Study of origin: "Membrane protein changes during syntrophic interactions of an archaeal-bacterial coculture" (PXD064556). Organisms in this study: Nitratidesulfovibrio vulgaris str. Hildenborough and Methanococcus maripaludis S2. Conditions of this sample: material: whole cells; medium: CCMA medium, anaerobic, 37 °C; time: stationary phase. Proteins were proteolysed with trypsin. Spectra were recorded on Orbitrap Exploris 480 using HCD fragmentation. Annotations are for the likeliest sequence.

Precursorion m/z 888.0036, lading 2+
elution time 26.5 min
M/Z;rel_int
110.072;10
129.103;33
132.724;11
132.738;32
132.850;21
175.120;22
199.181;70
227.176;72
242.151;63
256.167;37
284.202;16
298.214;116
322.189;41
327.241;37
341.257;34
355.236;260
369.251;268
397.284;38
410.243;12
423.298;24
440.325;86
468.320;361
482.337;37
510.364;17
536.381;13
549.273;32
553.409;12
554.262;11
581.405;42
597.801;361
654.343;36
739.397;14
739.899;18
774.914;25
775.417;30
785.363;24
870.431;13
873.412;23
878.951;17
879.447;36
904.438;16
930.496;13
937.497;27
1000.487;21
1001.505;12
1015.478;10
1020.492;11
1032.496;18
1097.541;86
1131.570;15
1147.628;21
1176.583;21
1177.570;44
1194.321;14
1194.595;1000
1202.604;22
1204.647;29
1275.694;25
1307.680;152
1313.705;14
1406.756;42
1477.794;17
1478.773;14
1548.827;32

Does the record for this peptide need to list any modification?
Modifications to report: none.

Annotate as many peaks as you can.
1194.60 [y10], 597.80 [y10^2+], 468.32 [b5], 369.25 [b4], 355.24 [internal-IAAV], 1307.68 [y11], 298.21 [b3], 440.33 [a5], 1097.54 [y9], 227.18 [b2], 199.18 [a2], 242.15 [internal-AAV], 1177.57 [y10-NH3], 1406.76 [y12], 581.41 [b6], 322.19 [y2], 256.17 [internal-IAA], 654.34 [y11^2+], 341.26 [a4], 549.27 [y9^2+], 1548.83 [y14], 775.42 [y14^2+ isotope], 774.91 [y14^2+], 785.36 [y6], 175.12 [y1], 1176.58 [y10-H2O], 1000.49 [y8], 739.90 [y13^2+ isotope], 1477.79 [y13], 739.40 [y13^2+], 410.24 [internal-PPSK], 553.41 [a6]

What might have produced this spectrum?
IIAAVIPPSKGNYEFR
Posterior probability: 0.99

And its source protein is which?
Methyl coenzyme M reductase, component A2 (atwA, Q6LZK7, Methanococcus maripaludis), residues 330 to 345.